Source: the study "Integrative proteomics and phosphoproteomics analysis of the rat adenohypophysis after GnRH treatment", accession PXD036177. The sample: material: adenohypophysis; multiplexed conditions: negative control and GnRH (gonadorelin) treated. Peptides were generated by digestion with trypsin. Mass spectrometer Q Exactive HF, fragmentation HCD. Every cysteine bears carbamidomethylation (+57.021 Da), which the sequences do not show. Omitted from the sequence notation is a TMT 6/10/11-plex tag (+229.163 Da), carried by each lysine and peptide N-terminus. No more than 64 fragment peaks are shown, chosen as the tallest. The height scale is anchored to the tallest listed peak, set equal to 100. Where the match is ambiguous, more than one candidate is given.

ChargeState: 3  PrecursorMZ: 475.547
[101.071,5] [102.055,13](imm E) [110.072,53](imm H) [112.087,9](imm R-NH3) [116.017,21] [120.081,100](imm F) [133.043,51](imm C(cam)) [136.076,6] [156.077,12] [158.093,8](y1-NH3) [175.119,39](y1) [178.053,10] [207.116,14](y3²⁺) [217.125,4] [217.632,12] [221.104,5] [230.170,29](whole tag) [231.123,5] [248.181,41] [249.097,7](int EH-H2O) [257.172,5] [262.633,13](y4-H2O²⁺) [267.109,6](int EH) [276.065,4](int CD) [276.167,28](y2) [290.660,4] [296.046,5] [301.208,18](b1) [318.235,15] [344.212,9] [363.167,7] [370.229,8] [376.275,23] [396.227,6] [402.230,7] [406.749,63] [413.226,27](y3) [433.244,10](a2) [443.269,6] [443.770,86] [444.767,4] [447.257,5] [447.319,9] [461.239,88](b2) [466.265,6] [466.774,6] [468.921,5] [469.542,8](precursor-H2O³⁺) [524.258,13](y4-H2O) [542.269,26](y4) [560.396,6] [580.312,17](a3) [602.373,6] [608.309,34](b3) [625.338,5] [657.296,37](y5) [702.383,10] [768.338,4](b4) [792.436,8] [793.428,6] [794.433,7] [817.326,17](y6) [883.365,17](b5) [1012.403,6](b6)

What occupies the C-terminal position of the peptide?
Arginine, written R.

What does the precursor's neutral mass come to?
Take the m/z, subtract 1.00728, multiply what remains by 3, and you get 1423.619 Da.

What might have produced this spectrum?
ACFCDEHTR, probability 99%

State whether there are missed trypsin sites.
None present.

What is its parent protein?
Zinc finger protein 330 (Zfp330, D3ZSN4), residues 258 to 266.

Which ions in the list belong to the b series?
b1, b2, b3, b4, b5 and b6.